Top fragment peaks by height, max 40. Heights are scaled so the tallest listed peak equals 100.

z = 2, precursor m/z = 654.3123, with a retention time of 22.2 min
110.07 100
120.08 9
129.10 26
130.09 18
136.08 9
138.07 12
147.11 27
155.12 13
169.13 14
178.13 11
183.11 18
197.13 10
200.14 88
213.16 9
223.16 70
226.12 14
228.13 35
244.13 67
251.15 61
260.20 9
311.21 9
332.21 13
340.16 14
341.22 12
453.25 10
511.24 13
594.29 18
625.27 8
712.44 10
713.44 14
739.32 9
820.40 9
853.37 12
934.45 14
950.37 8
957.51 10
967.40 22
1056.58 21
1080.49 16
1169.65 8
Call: NLLNNNNC[Carbamidomethyl]GFK
Confidence: secure
Elemental formula: C54H86N18O18S
Mass error: +0.9 ppm
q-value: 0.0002
Organism: Plasmodium falciparum
Precursor neutral mass: 1306.610 Da
Order taken from the database: N1-L2, C8-F10
Fragment assignments: 120.08 immonium F, 129.10 y1-H2O+, 130.09 y1-NH3+, 147.11 y1+, 200.14 a2+, 228.13 b2+, 341.22 b3+, 511.24 y4+, 625.27 y5+, 739.32 y6+, 853.37 y7+, 950.37 y8-NH3+, 967.40 y8+, 1080.49 y9+

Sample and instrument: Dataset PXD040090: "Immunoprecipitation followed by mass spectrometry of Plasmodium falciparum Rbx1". The sample comes from Plasmodium falciparum 3D7. Sample conditions: treatment: Myc-Trap immunoprecipitation; extract: anti-Myc immunoprecipitate eluate. The digesting enzyme was trypsin. Precursors were fragmented using HCD; instrument: Q Exactive HF.